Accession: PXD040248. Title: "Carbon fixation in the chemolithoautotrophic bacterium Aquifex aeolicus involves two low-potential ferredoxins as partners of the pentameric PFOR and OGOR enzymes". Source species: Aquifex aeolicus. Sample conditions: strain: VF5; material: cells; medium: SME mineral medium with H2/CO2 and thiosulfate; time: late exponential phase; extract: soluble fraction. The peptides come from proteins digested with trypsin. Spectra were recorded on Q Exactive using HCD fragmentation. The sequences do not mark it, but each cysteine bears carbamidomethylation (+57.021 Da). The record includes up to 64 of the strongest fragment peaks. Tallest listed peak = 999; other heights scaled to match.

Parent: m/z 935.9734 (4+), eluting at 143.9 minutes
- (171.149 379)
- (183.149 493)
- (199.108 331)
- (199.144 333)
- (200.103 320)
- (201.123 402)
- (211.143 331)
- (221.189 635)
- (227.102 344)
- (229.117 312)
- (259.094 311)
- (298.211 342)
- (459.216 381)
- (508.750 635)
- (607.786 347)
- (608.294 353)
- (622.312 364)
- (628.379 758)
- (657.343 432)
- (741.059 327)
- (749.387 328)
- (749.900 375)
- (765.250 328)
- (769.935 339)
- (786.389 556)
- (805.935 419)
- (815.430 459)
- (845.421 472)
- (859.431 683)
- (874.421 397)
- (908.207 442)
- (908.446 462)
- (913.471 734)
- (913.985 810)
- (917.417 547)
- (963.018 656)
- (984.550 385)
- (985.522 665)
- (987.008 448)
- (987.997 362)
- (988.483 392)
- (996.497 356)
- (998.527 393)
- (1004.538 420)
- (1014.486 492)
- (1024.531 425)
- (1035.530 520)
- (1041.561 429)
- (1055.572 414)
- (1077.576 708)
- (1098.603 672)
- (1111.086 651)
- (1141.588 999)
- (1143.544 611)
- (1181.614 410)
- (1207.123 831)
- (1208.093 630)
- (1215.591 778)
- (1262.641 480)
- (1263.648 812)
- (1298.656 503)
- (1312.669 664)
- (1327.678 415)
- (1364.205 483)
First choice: IPGGMISNM[Oxidation]VAQLMEANALDKIEEALEEVPRVEK
Conf.: 45%
Runners-up: IPGGM[Oxidation]ISNMVAQLMEANALDKIEEALEEVPRVEK 40%
Taxon: Aquifex aeolicus; Neutral mass: 3739.864 Da
What each peak is under the best match: 183.149: a2; 211.143: b2; 628.379: y5; 917.417: b9; 984.550: y17^2; 985.522: y8; 1041.561: y18^2; 1098.603: y9; 1141.588: y20^2; 1207.123: y21^2; 1215.591: b12; 1263.648: y22^2; 1327.678: y23^2